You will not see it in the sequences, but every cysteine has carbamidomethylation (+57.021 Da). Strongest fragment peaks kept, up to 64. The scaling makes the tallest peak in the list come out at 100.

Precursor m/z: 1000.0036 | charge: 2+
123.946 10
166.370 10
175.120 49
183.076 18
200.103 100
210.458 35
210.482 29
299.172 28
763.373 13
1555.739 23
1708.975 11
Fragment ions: 200.103 [b2], 175.120 [y1], 299.172 [b3], 1555.739 [y14-NH3], 183.076 [b2-NH3], 763.373 [y6]
ID: AQVQPEGAAEVRPYAQER
Conf.: 0.60
Measured neutral mass: 1997.993 Da

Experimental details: Organism(s): Cupriavidus necator H16. Experimental condition: strain: Re2058/pCB113 (derived from H16); material: promoter pull-down eluate from crude protein extract; medium: mineral salts medium with canola oil and urea; treatment: promoter DNA pull-down. The proteins were cleaved with trypsin. Acquisition was done on Q Exactive HF. Multiply charged fragments may be listed at their singly charged m/z, since the data were charge-deconvoluted.